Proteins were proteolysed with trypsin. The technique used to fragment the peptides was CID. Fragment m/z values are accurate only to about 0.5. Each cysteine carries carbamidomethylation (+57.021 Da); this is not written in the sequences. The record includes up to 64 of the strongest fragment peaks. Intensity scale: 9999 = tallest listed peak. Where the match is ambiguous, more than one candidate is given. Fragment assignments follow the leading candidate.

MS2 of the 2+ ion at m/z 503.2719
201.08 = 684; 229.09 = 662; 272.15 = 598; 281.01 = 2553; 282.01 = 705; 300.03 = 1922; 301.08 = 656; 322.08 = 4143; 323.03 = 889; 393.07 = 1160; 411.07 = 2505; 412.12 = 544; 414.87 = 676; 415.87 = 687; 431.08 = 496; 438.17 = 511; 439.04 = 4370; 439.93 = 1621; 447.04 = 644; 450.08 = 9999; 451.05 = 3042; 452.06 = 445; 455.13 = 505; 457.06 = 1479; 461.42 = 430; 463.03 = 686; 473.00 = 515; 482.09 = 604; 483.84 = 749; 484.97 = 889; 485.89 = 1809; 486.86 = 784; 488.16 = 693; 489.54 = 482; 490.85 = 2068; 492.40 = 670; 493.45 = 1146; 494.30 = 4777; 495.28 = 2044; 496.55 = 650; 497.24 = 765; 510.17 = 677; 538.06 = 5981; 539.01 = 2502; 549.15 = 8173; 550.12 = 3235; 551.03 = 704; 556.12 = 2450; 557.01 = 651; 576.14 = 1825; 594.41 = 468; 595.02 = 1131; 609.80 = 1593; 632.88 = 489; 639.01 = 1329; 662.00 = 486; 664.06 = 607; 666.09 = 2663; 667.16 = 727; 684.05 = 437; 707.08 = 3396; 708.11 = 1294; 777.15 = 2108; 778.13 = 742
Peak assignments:
- 322.08: y2
- 393.07: y3
- 450.08: y4
- 549.15: y5
- 777.15: y7
- 229.09: b2
- 457.06: b4
- 556.12: b5
- 538.06: b5-H2O
- 201.08: a2
- 439.04: b4-H2O or y8 2+
- 494.30: p-H2O 2+
- 451.05: y4 isotope
- 539.01: b5-H2O isotope
- 550.12: y5 isotope
- 557.01: b5 isotope
- 778.13: y7 isotope
Candidate: EVDIVGAFR
Match probability: 0.99
PTMs: none; Elemental formula: C45H72N12O14; Precursor error: +0.2 ppm; Intensity explained: 54%; Bond coverage: 5 of 8; Precursor neutral mass: 1004.529 Da; Order taken from the database: E1-V2, D3-I4, F8-R9